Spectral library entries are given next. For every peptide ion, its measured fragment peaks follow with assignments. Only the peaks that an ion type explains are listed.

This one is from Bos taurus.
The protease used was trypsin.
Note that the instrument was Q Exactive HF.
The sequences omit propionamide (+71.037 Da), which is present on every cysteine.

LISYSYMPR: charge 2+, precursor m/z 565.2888
> 86.097 ... 100 = Imm-L/I
> 136.075 ... 19 = Imm-Y
> 158.091 ... 3 = y1-NH3
> 175.118 ... 11 = y1
> 199.180 ... 70 = a2
> 201.122 ... 3 = int(IS)
> 223.108 ... 6 = int(SY-CO)
> 227.175 ... 21 = b2
> 251.102 ... 3 = int(SY)
> 255.145 ... 6 = y2-NH3
> 272.172 ... 6 = y2
> 403.211 ... 4 = y3
> 653.306 ... 14 = y5
> 816.368 ... 8 = y6
> 903.401 ... 60 = y7
> 1016.483 ... 3 = y8
Posterior probability: 0.99